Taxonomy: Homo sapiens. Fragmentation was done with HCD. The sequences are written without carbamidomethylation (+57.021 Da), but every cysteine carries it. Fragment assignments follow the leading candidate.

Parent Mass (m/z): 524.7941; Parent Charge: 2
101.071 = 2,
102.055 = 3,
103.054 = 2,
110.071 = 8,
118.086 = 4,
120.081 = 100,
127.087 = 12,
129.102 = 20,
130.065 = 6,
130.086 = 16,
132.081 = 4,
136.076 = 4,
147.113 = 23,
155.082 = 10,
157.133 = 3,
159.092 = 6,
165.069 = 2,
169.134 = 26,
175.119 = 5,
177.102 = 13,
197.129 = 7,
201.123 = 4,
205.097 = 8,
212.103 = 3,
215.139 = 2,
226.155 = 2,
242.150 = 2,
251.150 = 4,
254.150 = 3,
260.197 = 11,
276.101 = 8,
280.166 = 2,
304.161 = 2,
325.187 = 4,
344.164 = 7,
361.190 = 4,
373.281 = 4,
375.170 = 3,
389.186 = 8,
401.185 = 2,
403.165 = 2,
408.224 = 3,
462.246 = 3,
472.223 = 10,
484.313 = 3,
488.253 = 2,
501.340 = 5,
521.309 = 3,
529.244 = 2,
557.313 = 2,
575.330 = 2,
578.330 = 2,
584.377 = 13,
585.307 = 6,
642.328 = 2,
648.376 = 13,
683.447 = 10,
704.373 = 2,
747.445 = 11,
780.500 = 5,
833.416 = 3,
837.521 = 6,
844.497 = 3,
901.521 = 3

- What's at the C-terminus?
  Lysine (K)

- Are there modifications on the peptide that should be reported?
  Yes. On the peptide: oxidation on M5.

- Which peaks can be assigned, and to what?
  147.113 [y1], 260.197 [y2], 373.281 [y3], 501.340 [y4], 648.376 [y5], 747.445 [y6], 844.497 [y7], 901.521 [y8], 205.097 [b2], 129.102 [y1-H2O], 130.086 [y1-NH3], 484.313 [y4-NH3], 584.377 [y5-CH4SO], 683.447 [y6-CH4SO], 780.500 [y7-CH4SO], 837.521 [y8-CH4SO], 177.102 [a2], 127.087 [internal GP-CO], 155.082 [internal GP], 169.134 [internal PV-CO], 197.129 [internal PV], 242.150 [internal QI], 254.150 [internal GPV], 276.101 [internal M(ox)Q], 344.164 [internal PVM(ox)], 375.170 [internal VM(ox)Q], 389.186 [internal M(ox)QI], 401.185 [internal GPVM(ox)], 472.223 [internal PVM(ox)Q], 488.253 [internal VM(ox)QI], 585.307 [internal PVM(ox)QI], 101.071 [imm. Q], 120.081 [imm. F]

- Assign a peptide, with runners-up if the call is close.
  FGPVM(ox)QILK [very high, 99%]